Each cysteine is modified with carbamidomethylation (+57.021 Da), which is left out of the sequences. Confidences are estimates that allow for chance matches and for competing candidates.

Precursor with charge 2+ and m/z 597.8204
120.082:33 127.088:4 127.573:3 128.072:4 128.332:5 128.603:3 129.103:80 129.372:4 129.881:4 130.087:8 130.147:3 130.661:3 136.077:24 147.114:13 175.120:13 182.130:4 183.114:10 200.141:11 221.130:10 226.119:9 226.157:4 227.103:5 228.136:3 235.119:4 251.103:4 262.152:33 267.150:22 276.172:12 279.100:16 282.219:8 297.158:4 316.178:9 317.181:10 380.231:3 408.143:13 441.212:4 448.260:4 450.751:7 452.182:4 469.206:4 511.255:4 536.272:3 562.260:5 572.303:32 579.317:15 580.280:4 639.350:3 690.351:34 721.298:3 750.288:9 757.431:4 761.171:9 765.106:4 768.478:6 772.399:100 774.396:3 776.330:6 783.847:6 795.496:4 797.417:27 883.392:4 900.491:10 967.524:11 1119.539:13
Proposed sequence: FFKPLQGDSR
Estimated probability: 98%
Calculated monoisotopic mass: 1193.6193 Da | Explained intensity: 31% | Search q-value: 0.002 | Observed mass: 1193.626 Da
Peak identities:
* 120.082 = immonium F
* 175.120 = y1
* 262.152 = y2
* 267.150 = a2
* 450.751 = y8^2
* 511.255 = internal-PLQGD
* 562.260 = y5
* 772.399 = y7
* 900.491 = y8

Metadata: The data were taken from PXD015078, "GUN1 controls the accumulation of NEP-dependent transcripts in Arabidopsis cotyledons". In terms of species, the sample is from Arabidopsis thaliana. The digest was prepared with trypsin. The peptides were measured on Q Exactive.